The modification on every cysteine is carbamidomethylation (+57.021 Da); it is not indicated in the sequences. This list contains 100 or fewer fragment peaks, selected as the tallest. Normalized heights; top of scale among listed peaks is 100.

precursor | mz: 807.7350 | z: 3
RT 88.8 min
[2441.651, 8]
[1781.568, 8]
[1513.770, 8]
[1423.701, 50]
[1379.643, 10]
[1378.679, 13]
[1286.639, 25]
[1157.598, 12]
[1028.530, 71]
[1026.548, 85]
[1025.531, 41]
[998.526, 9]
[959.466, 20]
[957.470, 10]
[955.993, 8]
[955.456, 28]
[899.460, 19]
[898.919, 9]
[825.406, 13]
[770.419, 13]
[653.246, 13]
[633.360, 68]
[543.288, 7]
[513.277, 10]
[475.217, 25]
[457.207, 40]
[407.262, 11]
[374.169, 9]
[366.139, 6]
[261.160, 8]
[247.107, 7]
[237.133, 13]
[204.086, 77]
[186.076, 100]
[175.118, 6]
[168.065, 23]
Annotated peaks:
407.262 y3 +FLK
633.360 y5 +PE
770.419 y6 +H
899.460 y7 +E
998.526 y8 +V
1513.770 y13
543.288 b5
959.466 b9
1157.598 b11 +VV
1286.639 b12 +E
1423.701 b13 +H
825.406 b15++ +PE
168.065 HexNAc-2H2O oxonium
186.076 HexNAc-H2O oxonium
204.086 HexNAc oxonium
366.139 HexHexNAc oxonium
1028.530 Y0++
261.160 int(FL)
374.169 int(PEF)
Candidate: VSEARPSTMVVEHPEFLK plus O-linked sugar of composition HexNAc1Hex1 (+365.132 Da), site not determined (highly likely)
Observed mass: 2420.183 Da

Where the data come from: The sample was sourced from Mus musculus. The sample: material: whole brain lysate immunoprecipitate; treatment: control IgG IP; extract: gel plug in-gel tryptic digest. Proteins were digested with trypsin. The instrument used was Q Exactive Plus.